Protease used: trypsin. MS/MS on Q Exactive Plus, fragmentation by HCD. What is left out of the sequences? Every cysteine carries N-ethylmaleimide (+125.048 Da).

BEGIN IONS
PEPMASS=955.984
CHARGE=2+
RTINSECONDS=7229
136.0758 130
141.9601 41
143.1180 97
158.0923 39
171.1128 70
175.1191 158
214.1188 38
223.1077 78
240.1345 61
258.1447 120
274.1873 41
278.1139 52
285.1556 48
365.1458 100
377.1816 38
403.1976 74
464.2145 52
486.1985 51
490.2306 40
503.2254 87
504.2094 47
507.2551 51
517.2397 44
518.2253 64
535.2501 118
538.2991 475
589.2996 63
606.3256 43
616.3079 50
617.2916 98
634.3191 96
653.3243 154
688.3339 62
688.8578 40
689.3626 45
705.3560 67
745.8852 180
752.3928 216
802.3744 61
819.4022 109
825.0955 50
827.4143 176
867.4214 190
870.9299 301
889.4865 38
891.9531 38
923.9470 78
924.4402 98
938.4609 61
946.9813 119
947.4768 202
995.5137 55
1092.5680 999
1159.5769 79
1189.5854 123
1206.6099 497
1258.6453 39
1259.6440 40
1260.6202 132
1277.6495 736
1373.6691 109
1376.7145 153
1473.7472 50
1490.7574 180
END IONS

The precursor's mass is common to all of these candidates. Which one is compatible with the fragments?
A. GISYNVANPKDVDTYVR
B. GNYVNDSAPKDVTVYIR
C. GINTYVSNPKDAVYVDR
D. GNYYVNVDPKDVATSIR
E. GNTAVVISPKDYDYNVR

A; GISYNVANPKDVDTYVR. Count the b and y ions that match: 25 for A, 1 for B, 6 for C, 1 for D and 3 for E.

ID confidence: very high
Labelled peaks: y9 = 1092.5680, y11 = 1277.6495, y10 = 1206.6099, y4 = 538.2991, y15^2+ = 870.9299, y6 = 752.3928, precursor-NH3^2+ = 947.4768, y7 = 867.4214, y13 = 1490.7574, y13^2+ = 745.8852, y14^2+ = 827.4143, y1 = 175.1191, y5 = 653.3243, y12 = 1376.7145, y11-NH3 = 1260.6202, Y immonium = 136.0758, y10-NH3 = 1189.5854, b3 = 258.1447, precursor-H2O^2+ = 946.9813, b5 = 535.2501, b8 = 819.4022, b13 = 1373.6691, internal SYN = 365.1458, b6-NH3 = 617.2916, a2 = 143.1180, b6 = 634.3191, b11 = 1159.5769, b4-H2O = 403.1976, b2 = 171.1128, b7 = 705.3560, b5-NH3 = 518.2253, b7-NH3 = 688.3339, b8-NH3 = 802.3744, b3-H2O = 240.1345, y8 = 995.5137, internal SYNV = 464.2145, internal YN = 278.1139, a5 = 507.2551, b6-H2O = 616.3079, internal NVA = 285.1556, y12^2+ isotope = 689.3626, b5-H2O = 517.2397, a6 = 606.3256, y2 = 274.1873, y11-H2O = 1259.6440, y12^2+ = 688.8578, b12 = 1258.6453, y1-NH3 = 158.0923, internal YNV = 377.1816, internal NV = 214.1188